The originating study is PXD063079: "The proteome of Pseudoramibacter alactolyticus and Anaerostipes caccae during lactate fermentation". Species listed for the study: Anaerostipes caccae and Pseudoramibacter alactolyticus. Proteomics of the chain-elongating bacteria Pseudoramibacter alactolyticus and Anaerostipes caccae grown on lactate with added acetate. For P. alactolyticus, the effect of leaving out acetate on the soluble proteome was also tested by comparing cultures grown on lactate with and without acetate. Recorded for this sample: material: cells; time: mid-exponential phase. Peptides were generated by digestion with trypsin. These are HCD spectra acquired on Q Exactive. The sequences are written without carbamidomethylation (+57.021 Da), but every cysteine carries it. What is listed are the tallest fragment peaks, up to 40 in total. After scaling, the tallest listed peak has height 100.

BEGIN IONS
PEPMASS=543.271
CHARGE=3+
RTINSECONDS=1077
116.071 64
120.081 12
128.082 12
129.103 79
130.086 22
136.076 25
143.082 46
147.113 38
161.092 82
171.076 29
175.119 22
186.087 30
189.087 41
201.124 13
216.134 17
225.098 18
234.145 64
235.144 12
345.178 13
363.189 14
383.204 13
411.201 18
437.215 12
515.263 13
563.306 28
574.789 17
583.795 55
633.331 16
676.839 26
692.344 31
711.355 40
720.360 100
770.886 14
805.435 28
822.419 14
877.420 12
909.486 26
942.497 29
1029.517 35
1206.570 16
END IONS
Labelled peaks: y1 +K = 147.113, y2 +S = 234.145, y3 +E = 363.189, y5 +SL = 563.306, y6 +E = 692.344, y7 +L = 805.435, y8 +H = 942.497, y9 +S = 1029.517, y9²⁺ = 515.263, y10²⁺ +H = 583.795, y11²⁺ +V = 633.331, y12²⁺ +S = 676.839, y13²⁺ +S = 720.360, y14²⁺ +T = 770.886, b2 +ST = 189.087, y1-H2O = 129.103, y1-NH3 = 130.086, y2-H2O = 216.134, y3-H2O = 345.178, y10-H2O²⁺ = 574.789, y13-H2O²⁺ = 711.355, b2-H2O = 171.076, a2 = 161.092, int SL = 201.124, int HS = 225.098, int SSVH = 411.201
Plausible peptides:
1. STSSVHSHLESLESK (prob. 0.99)
Modifications: none
Calculated monoisotopic mass: 1626.7849 Da
Share of listed intensity explained: 74%
Bond coverage: 13 of 14
Protein: LexA repressor (lexA, B0MCD5)
Protein positions: 41-55
Order taken from the database: S11-L12